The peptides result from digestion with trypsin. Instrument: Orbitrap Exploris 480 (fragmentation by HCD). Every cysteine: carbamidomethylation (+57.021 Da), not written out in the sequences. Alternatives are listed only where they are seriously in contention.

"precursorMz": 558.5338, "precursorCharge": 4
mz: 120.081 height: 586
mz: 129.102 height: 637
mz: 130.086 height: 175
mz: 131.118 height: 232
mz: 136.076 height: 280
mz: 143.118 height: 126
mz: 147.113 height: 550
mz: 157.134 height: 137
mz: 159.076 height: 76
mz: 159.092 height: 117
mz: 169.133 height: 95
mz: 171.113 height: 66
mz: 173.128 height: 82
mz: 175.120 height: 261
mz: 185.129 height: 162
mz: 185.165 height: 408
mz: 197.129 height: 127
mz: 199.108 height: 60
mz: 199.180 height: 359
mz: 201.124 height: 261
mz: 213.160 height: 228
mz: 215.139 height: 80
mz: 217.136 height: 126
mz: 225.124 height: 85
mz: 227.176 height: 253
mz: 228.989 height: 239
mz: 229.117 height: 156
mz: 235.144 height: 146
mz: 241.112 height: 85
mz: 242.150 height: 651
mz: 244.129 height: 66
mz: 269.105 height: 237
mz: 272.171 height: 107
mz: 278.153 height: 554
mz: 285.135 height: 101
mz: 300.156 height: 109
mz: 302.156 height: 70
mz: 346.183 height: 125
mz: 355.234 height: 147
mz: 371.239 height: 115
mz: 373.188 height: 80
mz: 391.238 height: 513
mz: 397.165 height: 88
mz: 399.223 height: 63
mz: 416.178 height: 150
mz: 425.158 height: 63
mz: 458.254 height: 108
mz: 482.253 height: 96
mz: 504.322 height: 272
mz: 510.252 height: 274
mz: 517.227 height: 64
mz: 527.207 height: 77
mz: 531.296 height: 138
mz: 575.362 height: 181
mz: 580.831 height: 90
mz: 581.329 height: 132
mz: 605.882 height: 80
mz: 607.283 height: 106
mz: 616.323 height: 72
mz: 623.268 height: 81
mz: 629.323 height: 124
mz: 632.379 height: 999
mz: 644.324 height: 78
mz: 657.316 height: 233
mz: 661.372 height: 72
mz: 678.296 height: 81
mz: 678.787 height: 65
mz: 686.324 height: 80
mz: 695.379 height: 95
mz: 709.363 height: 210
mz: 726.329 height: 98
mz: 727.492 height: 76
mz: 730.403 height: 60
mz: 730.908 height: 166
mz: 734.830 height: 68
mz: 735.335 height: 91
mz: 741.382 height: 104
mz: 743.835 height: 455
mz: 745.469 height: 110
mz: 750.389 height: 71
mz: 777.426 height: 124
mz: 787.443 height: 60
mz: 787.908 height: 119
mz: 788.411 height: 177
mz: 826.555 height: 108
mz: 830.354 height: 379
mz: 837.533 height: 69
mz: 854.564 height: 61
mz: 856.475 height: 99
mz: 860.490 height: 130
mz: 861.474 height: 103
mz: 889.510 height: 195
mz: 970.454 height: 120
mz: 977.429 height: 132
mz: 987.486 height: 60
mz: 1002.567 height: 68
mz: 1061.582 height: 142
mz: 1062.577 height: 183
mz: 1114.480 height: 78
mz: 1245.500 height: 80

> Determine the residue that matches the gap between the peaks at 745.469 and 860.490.
The match is aspartate (D): gap 115.021, residue mass 115.027.

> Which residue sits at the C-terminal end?
It is lysine (K).

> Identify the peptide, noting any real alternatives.
1. LQMHFPTDKDSADIGAILMK | 99%

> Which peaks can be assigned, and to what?
y(1)	147.113
y(2)	278.153
y(3)	391.238
y(4)	504.322
y(5)	575.362
y(6)	632.379
y(7)	745.469
y(8)	860.490
y(15)²⁺	787.908
b(2)	242.150
b(3)	373.188
b(4)	510.252
b(5)	657.316
b(8)	970.454
b(10)²⁺	607.283
b(12)²⁺	686.324
b(13)²⁺	743.835
y(1)-H2O	129.102
y(1)-NH3	130.086
b(2)-NH3	225.124
b(13)-H2O²⁺	734.830
a(4)	482.253
a(5)	629.323
int. ADI	300.156
int. IGAI	355.234
int. QMH	397.165
int. MHF	416.178
Imm-F	120.081
b(13)-H2O²⁺ iso1	735.335
y(15)²⁺ iso1	788.411

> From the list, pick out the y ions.
y1, y2, y3, y4, y5, y6, y7, y8 and y15.

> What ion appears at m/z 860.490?
m/z 860.490, ion y(8), the last 8 residues (DIGAILMK), charge 1+.